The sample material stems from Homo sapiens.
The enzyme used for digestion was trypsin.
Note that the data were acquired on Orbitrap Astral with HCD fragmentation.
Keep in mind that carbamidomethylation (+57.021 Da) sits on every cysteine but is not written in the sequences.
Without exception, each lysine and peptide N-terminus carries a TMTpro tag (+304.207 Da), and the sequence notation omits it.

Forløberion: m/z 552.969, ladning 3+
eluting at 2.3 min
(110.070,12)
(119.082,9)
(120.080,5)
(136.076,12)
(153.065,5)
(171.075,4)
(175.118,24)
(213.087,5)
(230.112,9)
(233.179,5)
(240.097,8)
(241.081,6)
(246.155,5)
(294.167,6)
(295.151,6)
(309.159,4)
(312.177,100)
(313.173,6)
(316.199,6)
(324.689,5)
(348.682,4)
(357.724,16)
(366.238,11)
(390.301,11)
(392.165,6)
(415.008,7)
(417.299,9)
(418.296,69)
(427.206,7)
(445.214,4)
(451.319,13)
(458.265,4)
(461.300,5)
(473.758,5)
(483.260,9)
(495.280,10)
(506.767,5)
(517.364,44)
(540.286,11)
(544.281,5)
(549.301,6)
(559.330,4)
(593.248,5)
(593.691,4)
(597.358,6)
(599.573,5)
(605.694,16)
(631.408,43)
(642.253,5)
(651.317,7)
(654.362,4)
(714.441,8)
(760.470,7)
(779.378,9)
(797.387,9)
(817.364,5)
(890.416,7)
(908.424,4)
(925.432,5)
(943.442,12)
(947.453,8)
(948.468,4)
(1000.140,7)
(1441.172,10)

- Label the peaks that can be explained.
  175.118,y1 +R
312.177,y2 +H
427.206,y3 +N[Deamidated]
540.286,y4 +L
797.387,y6 +EQ
418.296,b1 +I
517.364,b2 +V
631.408,b3 +N
294.167,y2-H2O
295.151,y2-NH3
651.317,y5-NH3
779.378,y6-H2O
908.424,y7-NH3
714.441,b4-H2O
390.301,a1
230.112,TQ internal
110.070,imm. H

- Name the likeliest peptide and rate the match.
  IVNTQEQLN[Deamidated]HR
Certainty: confident, 99%

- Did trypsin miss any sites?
  The peptide contains none.

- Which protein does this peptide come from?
  Spectrin beta chain, non-erythrocytic 2 (SPTBN2, O15020), residues 929 to 939.